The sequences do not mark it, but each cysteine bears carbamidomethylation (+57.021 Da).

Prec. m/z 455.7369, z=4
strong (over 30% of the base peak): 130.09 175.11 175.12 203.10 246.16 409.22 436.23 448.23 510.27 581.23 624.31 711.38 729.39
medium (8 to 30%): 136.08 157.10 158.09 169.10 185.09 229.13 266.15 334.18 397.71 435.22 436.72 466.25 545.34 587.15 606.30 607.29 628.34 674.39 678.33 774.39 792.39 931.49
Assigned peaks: 175.12 = y(1) +R, 246.16 = y(2) +A, 409.22 = y(3) +Y, 510.27 = y(4) +T, 624.31 = y(5) +N, 203.10 = b(2) +TT, 931.49 = b(9), 466.25 = b(9)^2+, 158.09 = y(1)-NH3, 229.13 = y(2)-NH3, 606.30 = y(5)-H2O, 607.29 = y(5)-NH3, 774.39 = y(7)-H2O, 436.23 = y(8)-H2O^2+, 436.72 = y(8)-NH3^2+, 185.09 = b(2)-H2O, 175.11 = a(2), 169.10 = internal-PA, 266.15 = internal-PPA, 136.08 = imm Y
Ranked matches:
#1 TTTTTRPATPPANTYAR - 0.99
Modified residues: none
Molecular formula: C77H126N24O27
Calculated monoisotopic mass: 1818.9224 Da
Precursor mass error: -2.2 ppm
Explained intensity: 58%
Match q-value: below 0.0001
From protein: Cell division protein DipM (dipM, A0A0H3C9Q9)
Location: 401-417
Residues whose order the peaks leave open: T3-T9, P10-A12

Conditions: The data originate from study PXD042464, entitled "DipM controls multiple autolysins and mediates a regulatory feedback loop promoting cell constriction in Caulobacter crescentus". The sample is from Caulobacter vibrioides. Recorded for this sample: strain: NA1000 derivative; material: cells; extract: anti-FLAG co-immunoprecipitation after formaldehyde crosslinking. Proteolytic enzyme: trypsin. Precursors were fragmented using HCD; instrument: Q Exactive Plus.